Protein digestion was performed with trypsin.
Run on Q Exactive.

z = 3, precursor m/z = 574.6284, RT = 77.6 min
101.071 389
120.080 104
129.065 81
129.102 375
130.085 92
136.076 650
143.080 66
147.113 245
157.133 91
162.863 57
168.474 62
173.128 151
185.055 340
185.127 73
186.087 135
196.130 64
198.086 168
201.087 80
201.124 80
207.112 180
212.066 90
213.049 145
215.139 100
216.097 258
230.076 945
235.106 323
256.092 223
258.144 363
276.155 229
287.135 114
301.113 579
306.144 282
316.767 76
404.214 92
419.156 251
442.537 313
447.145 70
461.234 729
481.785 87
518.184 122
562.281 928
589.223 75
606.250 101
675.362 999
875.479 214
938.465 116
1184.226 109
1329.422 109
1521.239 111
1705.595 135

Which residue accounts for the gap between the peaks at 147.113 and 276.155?
With a residue mass of 129.043, glutamate (E) matches the gap of 129.042.

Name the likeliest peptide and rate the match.
DNAYAALQSILTGGAEK 99%

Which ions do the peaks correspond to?
* 147.113 = y1
* 276.155 = y2
* 404.214 = y4
* 461.234 = y5
* 562.281 = y6
* 675.362 = y7
* 875.479 = y9
* 230.076 = b2
* 301.113 = b3
* 606.250 = b6
* 129.102 = y1-H2O
* 130.085 = y1-NH3
* 258.144 = y2-H2O
* 212.066 = b2-H2O
* 213.049 = b2-NH3
* 447.145 = b4-NH3
* 518.184 = b5-NH3
* 589.223 = b6-NH3
* 129.065 = int(GA)
* 143.080 = int(AA)
* 157.133 = int(AL-CO)
* 173.128 = int(SI-CO)
* 185.127 = int(AL)
* 186.087 = int(NA)
* 198.086 = int(QS-H2O)
* 201.087 = int(AE)
* 201.124 = int(SI)
* 207.112 = int(AY-CO)
* 215.139 = int(LT)
* 216.097 = int(QS)
* 235.106 = int(AY)
* 287.135 = int(TGGA)
* 306.144 = int(AYA)
* 101.071 = Q immonium
* 136.076 = Y immonium

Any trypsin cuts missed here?
Missed sites: 0.

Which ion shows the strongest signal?
m/z 675.362 is due to y7, that is, the last 7 residues (LTGGAEK), charge 1+.